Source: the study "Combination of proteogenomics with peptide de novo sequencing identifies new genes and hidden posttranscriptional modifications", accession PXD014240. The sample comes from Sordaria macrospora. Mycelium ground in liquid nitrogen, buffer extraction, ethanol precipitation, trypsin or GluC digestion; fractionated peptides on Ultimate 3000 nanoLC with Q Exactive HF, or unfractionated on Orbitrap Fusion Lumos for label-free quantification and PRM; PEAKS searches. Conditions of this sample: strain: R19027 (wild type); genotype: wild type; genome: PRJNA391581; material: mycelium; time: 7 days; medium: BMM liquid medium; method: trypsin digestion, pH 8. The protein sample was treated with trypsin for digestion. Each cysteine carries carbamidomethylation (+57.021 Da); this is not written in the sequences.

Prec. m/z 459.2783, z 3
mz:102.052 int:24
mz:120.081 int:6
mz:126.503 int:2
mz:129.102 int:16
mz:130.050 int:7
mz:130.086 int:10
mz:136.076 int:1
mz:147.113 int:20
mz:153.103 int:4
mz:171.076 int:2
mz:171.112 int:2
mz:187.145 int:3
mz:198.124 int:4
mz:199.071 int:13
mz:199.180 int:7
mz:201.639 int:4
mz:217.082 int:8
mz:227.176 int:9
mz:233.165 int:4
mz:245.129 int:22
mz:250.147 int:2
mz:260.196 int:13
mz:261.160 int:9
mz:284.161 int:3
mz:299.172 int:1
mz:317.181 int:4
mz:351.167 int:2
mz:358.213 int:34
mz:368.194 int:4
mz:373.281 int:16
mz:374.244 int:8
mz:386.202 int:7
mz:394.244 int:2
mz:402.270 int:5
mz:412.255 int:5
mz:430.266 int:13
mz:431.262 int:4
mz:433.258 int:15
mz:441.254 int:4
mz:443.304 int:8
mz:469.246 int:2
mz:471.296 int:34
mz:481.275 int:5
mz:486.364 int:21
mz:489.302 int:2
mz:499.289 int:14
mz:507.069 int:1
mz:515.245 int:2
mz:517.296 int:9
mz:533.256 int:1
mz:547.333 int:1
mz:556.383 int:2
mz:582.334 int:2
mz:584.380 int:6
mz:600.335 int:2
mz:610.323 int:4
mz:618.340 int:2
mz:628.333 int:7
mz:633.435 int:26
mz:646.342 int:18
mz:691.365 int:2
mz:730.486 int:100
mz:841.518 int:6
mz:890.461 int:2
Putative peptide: KSTISEPFILIK 99%
Mods: none
Molecular formula: C65H110N14O18
Monoisotopic mass: 1374.8123 Da
Matched intensity: 80%
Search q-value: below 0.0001
Protein: Uncharacterized protein (SMACR_01511, A0A8S8ZJU7)
Position in protein: 489-500
Organism: Sordaria macrospora
Interpreted peaks: {"120.081": "immonium F", "129.102": "y1-H2O", "130.086": "y1-NH3", "147.113": "y1", "187.145": "y3²⁺", "198.124": "b2-H2O", "199.071": "int SE-H2O", "199.180": "int IL-CO", "217.082": "int SE", "227.176": "int IL", "233.165": "int FI-CO", "245.129": "int PF", "250.147": "b5-H2O²⁺", "260.196": "y2", "261.160": "int FI", "299.172": "b3-H2O", "317.181": "b3", "358.213": "int PFI", "373.281": "y3", "374.244": "int FIL", "402.270": "a4", "412.255": "b4-H2O", "430.266": "b4", "471.296": "int PFIL", "486.364": "y4", "489.302": "a5", "499.289": "b5-H2O", "517.296": "b5", "584.380": "int PFILI", "628.333": "b6-H2O", "633.435": "y5", "646.342": "b6", "730.486": "y6", "841.518": "y7-H2O", "890.461": "b8"}